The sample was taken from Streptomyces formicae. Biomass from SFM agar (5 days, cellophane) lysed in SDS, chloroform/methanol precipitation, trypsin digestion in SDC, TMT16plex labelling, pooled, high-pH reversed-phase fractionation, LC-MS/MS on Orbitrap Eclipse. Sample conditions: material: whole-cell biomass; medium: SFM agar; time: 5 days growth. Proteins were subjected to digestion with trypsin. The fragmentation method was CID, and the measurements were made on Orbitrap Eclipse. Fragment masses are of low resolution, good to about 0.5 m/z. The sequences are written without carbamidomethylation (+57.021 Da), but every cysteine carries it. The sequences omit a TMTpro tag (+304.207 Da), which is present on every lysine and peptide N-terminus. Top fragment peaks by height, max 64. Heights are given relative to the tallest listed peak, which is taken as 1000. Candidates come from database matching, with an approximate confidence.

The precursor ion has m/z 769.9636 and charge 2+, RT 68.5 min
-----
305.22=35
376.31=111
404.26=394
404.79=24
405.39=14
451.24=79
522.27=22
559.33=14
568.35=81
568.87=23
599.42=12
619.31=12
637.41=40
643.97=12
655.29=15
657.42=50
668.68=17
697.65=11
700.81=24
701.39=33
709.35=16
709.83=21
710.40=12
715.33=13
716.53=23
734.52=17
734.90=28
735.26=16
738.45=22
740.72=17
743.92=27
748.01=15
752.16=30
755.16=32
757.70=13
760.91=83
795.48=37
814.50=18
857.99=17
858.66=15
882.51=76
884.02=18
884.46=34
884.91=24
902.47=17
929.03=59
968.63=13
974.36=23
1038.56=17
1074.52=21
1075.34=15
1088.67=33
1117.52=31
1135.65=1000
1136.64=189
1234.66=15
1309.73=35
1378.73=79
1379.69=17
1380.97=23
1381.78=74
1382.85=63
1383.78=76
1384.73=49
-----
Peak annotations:
m/z 451.24: y1
m/z 637.41: y2
m/z 738.45: y3
m/z 795.48: y4
m/z 882.51: y5
m/z 1135.65: y8
m/z 568.35: y8(2+)
m/z 404.26: b1
m/z 657.42: b4
m/z 1088.67: b8
m/z 884.46: b7-H2O
m/z 376.31: a1
m/z 716.53: a5
m/z 760.91: precursor-H2O(2+)
m/z 1136.64: y8+i
First choice: VPGVSGTWK
Certainty: confident
Modified residues: only the fixed ones; Molecular formula: C59[13C]14H117N13[15N]4O18; Mass error: +0.8 ppm; Share of listed intensity explained: 64%; Cleavages seen: 6 of 8; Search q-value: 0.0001; Precursor neutral mass: 1537.913 Da; Residues the ladder does not order: P2-V4